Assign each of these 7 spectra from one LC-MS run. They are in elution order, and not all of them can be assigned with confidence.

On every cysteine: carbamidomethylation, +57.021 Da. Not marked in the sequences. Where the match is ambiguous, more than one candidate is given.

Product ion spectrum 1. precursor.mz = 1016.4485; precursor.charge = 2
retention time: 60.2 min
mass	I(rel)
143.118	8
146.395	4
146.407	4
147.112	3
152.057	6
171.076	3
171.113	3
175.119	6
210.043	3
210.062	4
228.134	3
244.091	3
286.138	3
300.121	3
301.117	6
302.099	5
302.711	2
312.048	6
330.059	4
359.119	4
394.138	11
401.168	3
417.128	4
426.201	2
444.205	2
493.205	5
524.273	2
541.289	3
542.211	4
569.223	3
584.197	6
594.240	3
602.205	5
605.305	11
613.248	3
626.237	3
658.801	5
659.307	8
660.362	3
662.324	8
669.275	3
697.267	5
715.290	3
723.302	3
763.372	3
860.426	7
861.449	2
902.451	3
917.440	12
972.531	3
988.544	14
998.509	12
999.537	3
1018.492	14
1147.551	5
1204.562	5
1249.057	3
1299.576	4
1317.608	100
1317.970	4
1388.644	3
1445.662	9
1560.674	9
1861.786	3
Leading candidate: GIDGEDGAP(ox)GETGPTGPP(ox)GYR (prob. 0.70); alternatively anything else (prob. 0.30)
Measured neutral mass: 2030.882 Da
Peak labels:
a2: 143.118
int P(ox)G: 171.076
b2: 171.113
y1: 175.119
int DGA: 244.091
b3: 286.138
int P(ox)GE: 300.121
int DGE: 302.099
int GEDG: 359.119
int P(ox)GET: 401.168
int DGED: 417.128
b6-H2O: 569.223
y5: 605.305
b7-H2O: 626.237
y13(2+): 659.307
y6: 662.324
b8: 715.290
y7: 763.372
y8: 860.426
y9: 917.440
y10: 1018.492
y11: 1147.551
y12: 1204.562
y13: 1317.608
y14: 1388.644
y15: 1445.662
y19: 1861.786

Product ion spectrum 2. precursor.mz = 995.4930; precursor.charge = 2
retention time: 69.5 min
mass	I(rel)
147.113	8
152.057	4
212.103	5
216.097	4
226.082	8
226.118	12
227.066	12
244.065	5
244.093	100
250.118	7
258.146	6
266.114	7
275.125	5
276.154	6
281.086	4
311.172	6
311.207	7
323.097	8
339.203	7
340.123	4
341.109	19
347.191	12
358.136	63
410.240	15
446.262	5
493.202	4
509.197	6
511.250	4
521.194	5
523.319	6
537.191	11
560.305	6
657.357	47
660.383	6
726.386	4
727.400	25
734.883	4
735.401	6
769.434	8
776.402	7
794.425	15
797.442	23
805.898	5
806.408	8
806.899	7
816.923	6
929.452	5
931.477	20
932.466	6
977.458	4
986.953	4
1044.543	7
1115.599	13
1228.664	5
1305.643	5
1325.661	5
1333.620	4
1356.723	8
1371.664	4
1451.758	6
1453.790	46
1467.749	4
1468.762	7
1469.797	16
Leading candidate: DQNYP(ox)GAIAIHHPNVAEK (prob. 0.50); alternatively anything else (prob. 0.50)
Measured neutral mass: 1988.971 Da
Peak labels:
y1: 147.113
int PN: 212.103
a2: 216.097
b2-H2O: 226.082
b2-NH3: 227.066
b2: 244.093
y2-H2O: 258.146
int HH: 275.125
y2: 276.154
int PNV: 311.172
b3-H2O: 340.123
b3-NH3: 341.109
y3: 347.191
b3: 358.136
y4: 446.262
a4: 493.202
int PNVAE: 511.250
b4: 521.194
y5: 560.305
y6: 657.357
y14-H2O(2+): 726.386
y14(2+): 735.401
y7-H2O: 776.402
y7: 794.425
y15(2+): 816.923
y17-NH3(2+): 929.452
y8: 931.477
y9: 1044.543
y10: 1115.599
y11: 1228.664
b12: 1333.620
y13: 1356.723
y14-H2O: 1451.758
y14: 1469.797

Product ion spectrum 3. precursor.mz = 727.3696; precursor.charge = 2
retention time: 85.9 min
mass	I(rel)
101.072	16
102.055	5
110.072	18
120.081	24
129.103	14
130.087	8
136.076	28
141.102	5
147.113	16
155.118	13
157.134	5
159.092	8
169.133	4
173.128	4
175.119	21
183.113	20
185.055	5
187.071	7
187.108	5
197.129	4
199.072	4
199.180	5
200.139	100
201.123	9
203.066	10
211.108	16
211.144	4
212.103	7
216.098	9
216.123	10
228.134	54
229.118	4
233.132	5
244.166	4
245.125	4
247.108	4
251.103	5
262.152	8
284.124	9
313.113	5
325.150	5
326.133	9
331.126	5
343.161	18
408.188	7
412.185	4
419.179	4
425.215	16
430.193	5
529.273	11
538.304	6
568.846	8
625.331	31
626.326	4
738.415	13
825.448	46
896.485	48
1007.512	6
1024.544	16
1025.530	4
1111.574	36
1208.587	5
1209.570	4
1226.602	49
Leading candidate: NLDSQASISIYSR (prob. 0.99)
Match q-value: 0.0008
Source protein: Cubilin (clec-41, P90732)
Measured neutral mass: 1452.725 Da
Peak labels:
imm. Q: 101.072
imm. Y: 136.076
int SI-CO: 173.128
y1: 175.119
int SI-H2O: 183.113
int DS-H2O: 185.055
a2: 200.139
int SI: 201.123
int DS: 203.066
b2-NH3: 211.108
int SQ: 216.098
b2: 228.134
int LD: 229.118
y2-NH3: 245.125
int YS: 251.103
y2: 262.152
int DSQ-H2O: 313.113
b3-H2O: 325.150
b3-NH3: 326.133
int DSQ: 331.126
b3: 343.161
y3-NH3: 408.188
b4-H2O: 412.185
y3: 425.215
b4: 430.193
y4: 538.304
y5: 625.331
y6: 738.415
y7: 825.448
y8: 896.485
y9-NH3: 1007.512
y9: 1024.544
y10: 1111.574
y11-H2O: 1208.587
y11-NH3: 1209.570
y11: 1226.602

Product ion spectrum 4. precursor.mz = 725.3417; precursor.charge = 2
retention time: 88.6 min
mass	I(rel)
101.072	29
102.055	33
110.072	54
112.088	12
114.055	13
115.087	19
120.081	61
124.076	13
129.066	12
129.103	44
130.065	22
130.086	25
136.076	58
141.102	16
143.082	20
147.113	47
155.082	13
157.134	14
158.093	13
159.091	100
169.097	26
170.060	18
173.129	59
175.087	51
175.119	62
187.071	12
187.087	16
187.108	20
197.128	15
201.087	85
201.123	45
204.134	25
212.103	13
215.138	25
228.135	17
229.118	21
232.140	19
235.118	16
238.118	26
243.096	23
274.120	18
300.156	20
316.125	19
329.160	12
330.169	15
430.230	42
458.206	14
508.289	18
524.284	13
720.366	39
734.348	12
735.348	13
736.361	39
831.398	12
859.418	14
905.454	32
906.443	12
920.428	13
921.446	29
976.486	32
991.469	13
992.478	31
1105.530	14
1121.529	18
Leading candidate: AAWEAGQP(ox)DYLGR (prob. 0.45); alternatively AAW(ox)EAGQPDYLGR (prob. 0.05); alternatively anything else (prob. 0.50)
Measured neutral mass: 1448.669 Da
Peak labels under the best match:
imm. Q: 101.072
imm. E: 102.055
imm. R-NH3: 112.088
a2: 115.087
imm. Y: 136.076
b2: 143.082
y1-NH3: 158.093
imm. W: 159.091
y1: 175.119
y2: 232.140
b3: 329.160
b4: 458.206
y4: 508.289
y6: 736.361
y8: 921.446
y9: 992.478
y10: 1121.529

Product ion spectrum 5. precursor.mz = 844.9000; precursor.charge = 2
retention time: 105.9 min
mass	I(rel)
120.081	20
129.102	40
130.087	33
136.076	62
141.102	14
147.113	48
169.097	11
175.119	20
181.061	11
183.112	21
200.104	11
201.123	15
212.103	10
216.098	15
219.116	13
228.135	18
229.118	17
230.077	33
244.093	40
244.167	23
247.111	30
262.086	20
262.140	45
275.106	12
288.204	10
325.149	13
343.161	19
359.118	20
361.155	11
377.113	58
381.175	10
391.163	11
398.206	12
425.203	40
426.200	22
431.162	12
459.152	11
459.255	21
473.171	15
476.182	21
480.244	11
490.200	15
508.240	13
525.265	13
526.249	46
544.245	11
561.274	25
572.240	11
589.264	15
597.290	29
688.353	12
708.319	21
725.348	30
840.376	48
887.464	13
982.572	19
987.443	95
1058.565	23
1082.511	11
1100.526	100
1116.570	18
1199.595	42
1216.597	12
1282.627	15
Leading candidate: LN(deam)NM(ox)VLFDQATYDK (prob. 0.85); alternatively LNN(deam)M(ox)VLFDQATYDK (prob. 0.15)
Source protein: Small ribosomal subunit protein eS25 (rps-25, P52821)
Measured neutral mass: 1687.785 Da
Peak labels under the best match:
imm. F: 120.081
y1-H2O: 129.102
y1-NH3: 130.087
imm. Y: 136.076
y1: 147.113
int QA: 200.104
a2: 201.123
int DQ-CO: 216.098
int M(ox)V-CO: 219.116
b2: 229.118
int N(deam)N: 230.077
int DQ: 244.093
int M(ox)V: 247.111
int NM(ox): 262.086
y2: 262.140
b3-H2O: 325.149
b3: 343.161
int NM(ox)V: 361.155
int N(deam)NM(ox): 377.113
int FDQ: 391.163
y3: 425.203
b4-CH4SO: 426.200
b4-NH3: 473.171
int N(deam)NM(ox)V: 476.182
b4: 490.200
y4-H2O: 508.240
b5-CH4SO: 525.265
y4: 526.249
a5: 561.274
b5-NH3: 572.240
b5: 589.264
y5: 597.290
y6-NH3: 708.319
y6: 725.348
y7: 840.376
y8: 987.443
y9-H2O: 1082.511
y9: 1100.526
y10: 1199.595
y11-CH4SO: 1282.627

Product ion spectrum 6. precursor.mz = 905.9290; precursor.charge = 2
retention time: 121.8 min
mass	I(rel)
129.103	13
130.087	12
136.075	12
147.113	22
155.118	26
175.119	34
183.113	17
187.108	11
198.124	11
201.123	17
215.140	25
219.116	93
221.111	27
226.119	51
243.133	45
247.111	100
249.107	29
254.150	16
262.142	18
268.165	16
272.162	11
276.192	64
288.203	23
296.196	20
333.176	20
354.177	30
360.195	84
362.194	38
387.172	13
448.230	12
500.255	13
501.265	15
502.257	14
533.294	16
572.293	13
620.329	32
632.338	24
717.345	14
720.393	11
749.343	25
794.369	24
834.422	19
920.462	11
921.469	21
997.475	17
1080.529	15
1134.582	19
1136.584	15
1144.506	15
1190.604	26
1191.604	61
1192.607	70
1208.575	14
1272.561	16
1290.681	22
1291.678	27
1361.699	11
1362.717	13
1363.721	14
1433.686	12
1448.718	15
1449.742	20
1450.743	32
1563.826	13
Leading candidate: LEAPQQM(ox)YW(ox)NTELR (prob. 0.75); alternatively anything else (prob. 0.25)
Measured neutral mass: 1809.843 Da
Peak labels:
imm. Y: 136.075
y1: 175.119
a2: 215.140
b2: 243.133
y2: 288.203
y4-NH3: 501.265
y5: 632.338
y11-CH4SO(2+): 717.345
y11(2+): 749.343
y7: 997.475
y8: 1144.506
y9-CH4SO: 1208.575
y9: 1272.561
y11-CH4SO: 1433.686

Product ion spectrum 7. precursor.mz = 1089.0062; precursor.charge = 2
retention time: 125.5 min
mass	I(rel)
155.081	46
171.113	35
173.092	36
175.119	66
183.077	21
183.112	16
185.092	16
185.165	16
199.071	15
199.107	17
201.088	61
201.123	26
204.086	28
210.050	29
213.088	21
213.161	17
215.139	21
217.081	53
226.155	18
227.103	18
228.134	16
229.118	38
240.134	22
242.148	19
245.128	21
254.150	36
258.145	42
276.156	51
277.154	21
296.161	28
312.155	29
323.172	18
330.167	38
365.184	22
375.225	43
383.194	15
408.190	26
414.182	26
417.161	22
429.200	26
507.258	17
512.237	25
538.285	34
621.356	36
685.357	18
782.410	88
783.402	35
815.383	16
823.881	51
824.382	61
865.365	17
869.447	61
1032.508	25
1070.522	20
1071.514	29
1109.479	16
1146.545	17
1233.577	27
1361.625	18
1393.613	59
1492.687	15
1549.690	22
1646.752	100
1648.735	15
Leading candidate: EALDTPGVCSNYSPFYVEK as its M+1 isotope (prob. 0.99)
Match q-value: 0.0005
Source protein: FAD/NAD(P)-binding domain-containing protein (sqrd-1, O62133)
Measured neutral mass: 2175.998 Da (M+1 peak)
Peak labels:
int PG: 155.081
int TP-CO: 171.113
a2: 173.092
b2-H2O: 183.077
int SP: 185.092
int DT-H2O: 199.071
int TP: 199.107
b2: 201.088
int LD-CO: 201.123
int DT: 217.081
int LD: 229.118
int PF: 245.128
int PGV: 254.150
y2-H2O: 258.145
y2: 276.156
b3-H2O: 296.161
int LDT-H2O: 312.155
int LDT: 330.167
y3: 375.225
int PFY: 408.190
int PGVC: 414.182
b4: 429.200
int PFYV: 507.258
b5-H2O: 512.237
y4: 538.285
y5: 685.357
y6: 782.410
y14(2+): 823.881
y14(2+) iso1: 824.382
y7: 869.447
y8: 1032.508
y9: 1146.545
y10: 1233.577
y11: 1393.613
y12: 1492.687
y13: 1549.690
y14: 1646.752

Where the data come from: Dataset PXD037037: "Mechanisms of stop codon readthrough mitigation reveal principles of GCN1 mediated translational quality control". Species listed for the study: Caenorhabditis elegans and Homo sapiens. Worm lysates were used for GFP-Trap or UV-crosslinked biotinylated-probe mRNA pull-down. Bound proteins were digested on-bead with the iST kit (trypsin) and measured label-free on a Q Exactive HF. The proteins had been digested by trypsin. Spectra were recorded on Q Exactive HF using HCD fragmentation.